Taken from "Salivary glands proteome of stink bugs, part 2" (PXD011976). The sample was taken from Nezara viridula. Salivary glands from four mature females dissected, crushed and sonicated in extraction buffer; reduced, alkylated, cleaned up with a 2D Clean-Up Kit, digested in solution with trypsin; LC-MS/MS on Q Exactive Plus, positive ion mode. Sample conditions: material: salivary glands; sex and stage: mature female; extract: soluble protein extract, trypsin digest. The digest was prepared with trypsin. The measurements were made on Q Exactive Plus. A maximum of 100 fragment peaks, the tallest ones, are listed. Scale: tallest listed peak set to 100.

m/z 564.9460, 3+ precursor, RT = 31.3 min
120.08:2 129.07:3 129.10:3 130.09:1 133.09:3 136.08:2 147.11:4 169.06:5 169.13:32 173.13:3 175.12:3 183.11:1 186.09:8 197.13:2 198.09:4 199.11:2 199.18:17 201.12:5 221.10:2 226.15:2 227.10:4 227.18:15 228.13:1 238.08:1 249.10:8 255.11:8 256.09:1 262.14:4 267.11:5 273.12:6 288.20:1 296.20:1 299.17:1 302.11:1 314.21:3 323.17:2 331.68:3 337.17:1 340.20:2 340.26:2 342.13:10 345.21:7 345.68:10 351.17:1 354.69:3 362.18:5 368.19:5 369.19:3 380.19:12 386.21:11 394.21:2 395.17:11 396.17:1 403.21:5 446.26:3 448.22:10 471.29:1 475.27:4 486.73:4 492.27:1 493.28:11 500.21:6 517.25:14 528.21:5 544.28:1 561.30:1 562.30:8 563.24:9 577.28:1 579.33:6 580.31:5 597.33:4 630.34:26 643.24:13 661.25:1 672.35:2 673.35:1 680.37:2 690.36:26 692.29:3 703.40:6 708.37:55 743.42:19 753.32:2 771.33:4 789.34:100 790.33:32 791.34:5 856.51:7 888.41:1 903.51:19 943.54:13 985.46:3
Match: EHLLSQPVPEDWDK
How sure: 0.99
PTMs: none
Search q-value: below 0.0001
From protein: Protein disulfide-isomerase (NEZAVI_LOCUS9495, A0A9P0HDX3)
Residues whose order the peaks leave open: E1-H2
Peak labels: 129.10 y1-H2O+ | 130.09 y1-NH3+ | 147.11 y1+ | 169.13 int(PV-CO) | 173.13 int(LS-CO) | 183.11 int(LS-H2O) | 197.13 int(PV) | 199.11 int(PE-CO) | 199.18 int(LL-CO) | 201.12 int(LS) | 227.10 int(PE) | 227.18 int(LL) | 249.10 b2-H2O+ | 262.14 y2+ | 267.11 b2+ | 273.12 y4-H2O++ | 296.20 int(LLS-H2O) | 302.11 int(DW) | 314.21 int(LLS) | 342.13 int(PED) | 345.68 b6-H2O++ | 354.69 b6++ | 362.18 b3-H2O+ | 380.19 b3+ | 394.21 b7-H2O++ | 395.17 y6++ | 403.21 b7++ | 448.22 y3+ | 475.27 b4-H2O+ | 492.27 b9-H2O++ | 493.28 b4+ | 528.21 int(PEDW) | 562.30 b5-H2O+ | 563.24 y4+ | 580.31 b5+ | 643.24 int(PEDWD) | 680.37 a6+ | 690.36 b6-H2O+ | 692.29 y5+ | 708.37 b6+ | 771.33 y6-H2O+ | 789.34 y6+ | 888.41 y7+ | 985.46 y8+